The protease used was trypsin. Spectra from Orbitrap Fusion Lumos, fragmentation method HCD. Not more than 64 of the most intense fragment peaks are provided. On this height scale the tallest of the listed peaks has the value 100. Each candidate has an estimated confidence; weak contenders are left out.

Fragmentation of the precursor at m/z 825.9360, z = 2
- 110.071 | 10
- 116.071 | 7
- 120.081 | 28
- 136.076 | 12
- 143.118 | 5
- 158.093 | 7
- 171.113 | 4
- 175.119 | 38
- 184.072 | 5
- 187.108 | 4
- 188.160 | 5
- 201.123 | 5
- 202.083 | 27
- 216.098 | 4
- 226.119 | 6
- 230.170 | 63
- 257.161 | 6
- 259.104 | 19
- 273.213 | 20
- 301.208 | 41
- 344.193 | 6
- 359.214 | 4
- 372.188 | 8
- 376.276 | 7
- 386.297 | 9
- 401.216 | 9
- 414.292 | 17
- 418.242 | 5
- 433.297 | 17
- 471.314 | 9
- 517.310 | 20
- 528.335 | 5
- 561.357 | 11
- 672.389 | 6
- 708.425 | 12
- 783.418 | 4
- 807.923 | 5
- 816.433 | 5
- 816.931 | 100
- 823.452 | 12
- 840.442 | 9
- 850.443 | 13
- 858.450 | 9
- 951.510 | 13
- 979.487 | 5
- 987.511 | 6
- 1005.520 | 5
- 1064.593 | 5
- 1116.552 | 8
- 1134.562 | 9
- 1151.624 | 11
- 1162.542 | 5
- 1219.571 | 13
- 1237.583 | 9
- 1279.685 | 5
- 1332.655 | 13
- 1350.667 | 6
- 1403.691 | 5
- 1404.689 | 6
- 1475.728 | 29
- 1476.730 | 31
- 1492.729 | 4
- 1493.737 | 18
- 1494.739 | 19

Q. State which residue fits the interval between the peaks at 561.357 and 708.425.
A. Subtraction gives 147.068, which matches the residue mass of phenylalanine (F) (147.068).

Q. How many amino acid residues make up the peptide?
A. Its length is 13 residues.

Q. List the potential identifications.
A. NSGIQSLQDFQGK(tmt)
How sure: 99%

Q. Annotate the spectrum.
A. 120.081 Imm-F | 184.072 b2-H2O | 202.083 b2 | 230.170 intact tag | 259.104 b3 | 344.193 a4 | 372.188 b4 | 376.276 y1 | 433.297 y2 | 561.357 y3 | 708.425 y4 | 816.931 parent-H2O++ | 823.452 y5 | 951.510 y6 | 1064.593 y7 | 1151.624 y8 | 1279.685 y9